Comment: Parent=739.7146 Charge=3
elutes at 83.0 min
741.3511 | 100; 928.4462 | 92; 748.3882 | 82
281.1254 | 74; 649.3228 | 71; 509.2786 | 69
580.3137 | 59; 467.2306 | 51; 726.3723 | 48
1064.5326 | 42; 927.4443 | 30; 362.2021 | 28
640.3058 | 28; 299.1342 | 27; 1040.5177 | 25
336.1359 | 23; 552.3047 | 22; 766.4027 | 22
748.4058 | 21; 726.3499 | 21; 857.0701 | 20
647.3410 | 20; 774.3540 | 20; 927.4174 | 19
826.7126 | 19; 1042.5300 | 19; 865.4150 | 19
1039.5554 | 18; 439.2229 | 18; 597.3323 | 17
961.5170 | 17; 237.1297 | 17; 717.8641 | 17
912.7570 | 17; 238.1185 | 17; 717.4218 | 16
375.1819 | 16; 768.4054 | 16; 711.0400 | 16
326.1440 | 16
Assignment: [+27.9949]-HSTLLSVPNSLLWTMFSQK (likely, 75%) or none of these (long shot, 25%)
Fragment annotation:
741.3511 | 100 (y6); 928.4462 | 92 (unassigned); 748.3882 | 82 (unassigned)
281.1254 | 74 (int(PNS-H2O)); 649.3228 | 71 (b6-H2O); 509.2786 | 69 (y4)
580.3137 | 59 (b5); 467.2306 | 51 (b4); 726.3723 | 48 (y12²⁺)
1064.5326 | 42 (b10); 927.4443 | 30 (y7); 362.2021 | 28 (y3)
640.3058 | 28 (y5); 299.1342 | 27 (int(PNS)); 1040.5177 | 25 (y8)
336.1359 | 23 (b3-H2O); 552.3047 | 22 (unassigned); 766.4027 | 22 (b7)
748.4058 | 21 (b7-H2O); 726.3499 | 21 (unassigned); 857.0701 | 20 (unassigned)
647.3410 | 20 (unassigned); 774.3540 | 20 (unassigned); 927.4174 | 19 (unassigned)
826.7126 | 19 (unassigned); 1042.5300 | 19 (unassigned); 865.4150 | 19 (unassigned)
1039.5554 | 18 (unassigned); 439.2229 | 18 (unassigned); 597.3323 | 17 (unassigned)
961.5170 | 17 (unassigned); 237.1297 | 17 (unassigned); 717.8641 | 17 (y12-NH3²⁺)
912.7570 | 17 (unassigned); 238.1185 | 17 (unassigned); 717.4218 | 16 (unassigned)
375.1819 | 16 (unassigned); 768.4054 | 16 (unassigned); 711.0400 | 16 (unassigned)
326.1440 | 16 (a3)

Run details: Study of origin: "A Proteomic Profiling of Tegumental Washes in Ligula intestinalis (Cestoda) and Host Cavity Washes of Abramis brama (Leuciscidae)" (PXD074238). Digest: trypsin. Data acquired on timsTOF Pro.